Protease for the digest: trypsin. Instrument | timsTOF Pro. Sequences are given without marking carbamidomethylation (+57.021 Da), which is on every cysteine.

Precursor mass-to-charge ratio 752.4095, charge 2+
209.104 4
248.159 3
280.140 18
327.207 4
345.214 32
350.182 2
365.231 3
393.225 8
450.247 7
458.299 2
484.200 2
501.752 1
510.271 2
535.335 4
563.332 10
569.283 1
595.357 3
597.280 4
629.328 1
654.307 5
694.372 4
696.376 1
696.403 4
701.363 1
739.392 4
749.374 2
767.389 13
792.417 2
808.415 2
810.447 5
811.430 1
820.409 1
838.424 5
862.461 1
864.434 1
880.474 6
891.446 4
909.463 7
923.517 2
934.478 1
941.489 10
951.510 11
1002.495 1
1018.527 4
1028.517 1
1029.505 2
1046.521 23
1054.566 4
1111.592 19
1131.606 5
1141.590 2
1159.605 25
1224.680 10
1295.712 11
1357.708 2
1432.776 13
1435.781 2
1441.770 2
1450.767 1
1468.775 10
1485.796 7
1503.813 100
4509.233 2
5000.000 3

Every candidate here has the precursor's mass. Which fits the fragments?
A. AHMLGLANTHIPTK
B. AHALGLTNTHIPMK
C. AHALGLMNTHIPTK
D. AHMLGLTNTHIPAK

Result: C, AHALGLMNTHIPTK.

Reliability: 99%
Peaks accounted for: 1503.813 prec, 345.214 y3, 1159.605 b11, 1046.521 b10, 1111.592 y10, 280.140 b3, 1432.776 y13, 1295.712 y12, 1224.680 y11, 563.332 b6, 941.489 y8, 393.225 b4, 909.463 b9, 450.247 b5, 1131.606 a11, 810.447 y7, 694.372 b7, 209.104 b2, 327.207 y3-H2O, 535.335 a6, 1054.566 y9, 696.403 y6, 1018.527 a10, 891.446 b9-H2O, 248.159 y2, 595.357 y5, 365.231 a4, 1357.708 b13, 458.299 y4, 484.200 int. MNTH, 808.415 b8, 1141.590 b11-H2O, 1028.517 b10-H2O